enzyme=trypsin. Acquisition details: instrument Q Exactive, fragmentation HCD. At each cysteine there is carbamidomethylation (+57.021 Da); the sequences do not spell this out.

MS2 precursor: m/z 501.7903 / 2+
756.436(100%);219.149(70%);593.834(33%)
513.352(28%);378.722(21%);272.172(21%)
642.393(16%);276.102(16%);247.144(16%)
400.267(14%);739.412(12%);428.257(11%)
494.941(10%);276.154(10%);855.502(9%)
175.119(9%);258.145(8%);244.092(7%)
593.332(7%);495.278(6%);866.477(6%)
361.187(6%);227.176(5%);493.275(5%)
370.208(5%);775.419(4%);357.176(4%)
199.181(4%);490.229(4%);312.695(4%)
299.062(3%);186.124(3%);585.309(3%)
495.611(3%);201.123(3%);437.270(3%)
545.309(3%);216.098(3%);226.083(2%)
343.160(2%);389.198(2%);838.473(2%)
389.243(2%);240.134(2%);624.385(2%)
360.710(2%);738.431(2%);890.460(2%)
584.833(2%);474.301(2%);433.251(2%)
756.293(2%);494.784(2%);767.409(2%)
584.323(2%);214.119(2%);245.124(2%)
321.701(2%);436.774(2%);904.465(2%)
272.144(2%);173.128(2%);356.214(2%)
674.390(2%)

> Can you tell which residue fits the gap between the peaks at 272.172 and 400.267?
The match is lysine (K): gap 128.095, residue mass 128.095.

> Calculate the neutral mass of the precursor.
1001.566 Da, from (m/z − 1.00728) × 2.

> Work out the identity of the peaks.
756.436 y6, 219.149 a2, 513.352 y4, 378.722 y6^2+, 272.172 y2, 642.393 y5, 247.144 b2, 400.267 y3, 739.412 y6-17, 428.257 y7^2+, 855.502 y7, 175.119 y1, 244.092 int NE, 361.187 b3, 493.275 precursor-17^2+, 370.208 y6-17^2+, 357.176 int NEL, 490.229 b4, 312.695 y5-18^2+, 186.124 int VN-28, 585.309 b5-18, 216.098 int NE-28, 226.083 int NE-18, 343.160 int VNE, 838.473 y7-17, 624.385 y5-18, 738.431 y6-18, 214.119 int VN, 321.701 y5^2+

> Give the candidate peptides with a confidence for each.
- FVNELKPR (near certain)

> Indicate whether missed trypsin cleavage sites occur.
Missed sites: 0.

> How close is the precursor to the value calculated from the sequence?
The computed m/z is 501.7902; the error is therefore +0.2 ppm.